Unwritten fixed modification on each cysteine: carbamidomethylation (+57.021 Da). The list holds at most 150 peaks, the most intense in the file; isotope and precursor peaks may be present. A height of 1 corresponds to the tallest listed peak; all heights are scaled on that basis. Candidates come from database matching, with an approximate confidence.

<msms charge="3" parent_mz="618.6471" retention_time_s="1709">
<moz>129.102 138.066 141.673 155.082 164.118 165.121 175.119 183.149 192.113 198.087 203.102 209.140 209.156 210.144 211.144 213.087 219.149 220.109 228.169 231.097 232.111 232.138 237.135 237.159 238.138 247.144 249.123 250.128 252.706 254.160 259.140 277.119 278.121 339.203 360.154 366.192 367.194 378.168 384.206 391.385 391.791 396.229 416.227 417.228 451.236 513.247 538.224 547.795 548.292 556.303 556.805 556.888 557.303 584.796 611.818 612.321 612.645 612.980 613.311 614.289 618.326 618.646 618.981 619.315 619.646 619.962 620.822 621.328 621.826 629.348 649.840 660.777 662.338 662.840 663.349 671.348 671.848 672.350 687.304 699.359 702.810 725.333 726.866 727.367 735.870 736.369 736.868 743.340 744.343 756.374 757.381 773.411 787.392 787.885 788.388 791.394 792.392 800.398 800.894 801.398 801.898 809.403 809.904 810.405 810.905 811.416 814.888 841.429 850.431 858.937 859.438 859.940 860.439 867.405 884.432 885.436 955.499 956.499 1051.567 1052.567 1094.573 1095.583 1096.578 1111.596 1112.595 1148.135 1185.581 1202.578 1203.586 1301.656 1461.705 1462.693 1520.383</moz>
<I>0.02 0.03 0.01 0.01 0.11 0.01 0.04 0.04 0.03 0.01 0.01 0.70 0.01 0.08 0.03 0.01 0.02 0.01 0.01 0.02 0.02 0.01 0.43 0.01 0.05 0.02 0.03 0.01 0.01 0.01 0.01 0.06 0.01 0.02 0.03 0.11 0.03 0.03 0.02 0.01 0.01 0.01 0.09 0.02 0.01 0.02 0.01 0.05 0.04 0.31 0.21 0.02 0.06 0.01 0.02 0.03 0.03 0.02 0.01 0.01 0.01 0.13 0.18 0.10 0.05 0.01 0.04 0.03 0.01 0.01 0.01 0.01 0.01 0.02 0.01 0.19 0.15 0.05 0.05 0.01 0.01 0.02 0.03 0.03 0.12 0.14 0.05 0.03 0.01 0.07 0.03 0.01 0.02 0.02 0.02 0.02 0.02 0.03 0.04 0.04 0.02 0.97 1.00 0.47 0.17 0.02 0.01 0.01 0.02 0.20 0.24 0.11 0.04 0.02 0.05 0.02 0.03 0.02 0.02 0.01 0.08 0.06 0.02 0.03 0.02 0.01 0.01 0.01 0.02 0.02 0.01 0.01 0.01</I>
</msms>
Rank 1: HVFETEPLQGSGRPSGR (confidence 99%)
PTMs: none
Elemental formula: C79H124N26O26
Explained intensity: 90%
Backbone bonds with an ion: 12 of 16
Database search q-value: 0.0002
Measured neutral mass: 1852.919 Da
Stretches of unproven order: P7-L8, G10-S11, G12-R13, P14-S15
Matched peaks:
- 809.904: y(15)++ M+1
- 809.403: y(15)++
- 209.140: a(2)
- 810.405: y(15)++ M+2
- 237.135: b(2)
- 556.303: y(11)++
- 859.438: y(16)++ M+1
- 556.805: y(11)++ M+1
- 858.937: y(16)++
- 671.348: y(13)++
- 618.981: parent+++ M+1
- 810.905: y(15)++ M+3
- 671.848: y(13)++ M+1
- 736.369: y(14)++ M+1
- 618.646: parent+++
- 735.870: y(14)++
- 859.940: y(16)++ M+2
- 366.192: b(3)-H2O
- 619.315: parent+++ M+2
- 416.227: y(4)
- 1094.573: y(11)-NH3
- 210.144: a(2) M+1
- 756.374: y(8)-NH3
- 557.303: y(11)++ M+2
- 277.119: int. FE
- 1095.583: y(11)-NH3 M+1
- 547.795: y(11)-NH3++
- 238.138: b(2) M+1
- 736.868: y(14)++ M+2
- 619.646: parent+++ M+3
- 884.432: y(9)-NH3
- 672.350: y(13)++ M+2
- 800.894: y(15)-NH3++
- 860.439: y(16)++ M+3
- 620.822: y(12)++
- 183.149: int. PL-CO
- 548.292: y(11)-NH3++ M+1
- 801.398: y(15)-NH3++ M+1
- 175.119: y(1)
- 727.367: y(14)-H2O++ M+1
- 800.398: y(15)-H2O++
- 1111.596: y(11)
- 621.328: y(12)++ M+1
- 757.381: y(8)-NH3 M+1
- 612.645: parent-H2O+++
- 211.144: int. PL
- 249.123: int. FE-CO
- 612.321: y(6)-NH3
- 360.154: int. FET-H2O
- 743.340: b(6)
- 726.866: y(14)-H2O++
- 367.194: b(3)-H2O M+1
- 378.168: int. FET
- 219.149: int. VF-CO
- 611.818: y(12)-H2O++
- 513.247: b(4)
- 384.206: b(3)
- 612.980: parent-H2O+++ M+1
- 339.203: int. PLQ
- 1112.595: y(11) M+1
- 247.144: int. VF
- 662.840: y(13)-NH3++
- 1096.578: y(11)-NH3 M+2
- 231.097: int. ET
- 885.436: y(9)-NH3 M+1
- 417.228: y(4) M+1
- 801.898: y(15)-NH3++ M+2
- 850.431: y(16)-NH3++
- 725.333: b(6)-H2O
- 744.343: b(6) M+1
- 213.087: int. ET-H2O
- 621.826: y(12)++ M+2
- 613.311: parent-H2O+++ M+2
- 451.236: y(9)++
- 699.359: y(7)-NH3
- 773.411: y(8)
- 662.338: y(13)-H2O++
- 614.289: b(5)
- 629.348: y(6)
- 232.138: y(2)
- 250.128: int. FE-CO M+1
- 278.121: int. FE M+1
- 203.102: int. ET-CO
- 254.160: int. RP

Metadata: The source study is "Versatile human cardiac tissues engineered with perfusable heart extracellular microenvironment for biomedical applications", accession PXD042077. Species of origin: Sus scrofa domesticus. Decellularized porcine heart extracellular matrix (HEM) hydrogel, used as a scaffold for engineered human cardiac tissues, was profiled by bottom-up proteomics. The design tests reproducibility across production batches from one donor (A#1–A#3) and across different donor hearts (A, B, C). Conditions of this sample: material: decellularized heart extracellular matrix hydrogel. Digestion: trypsin. Setup: Q Exactive HF, HCD.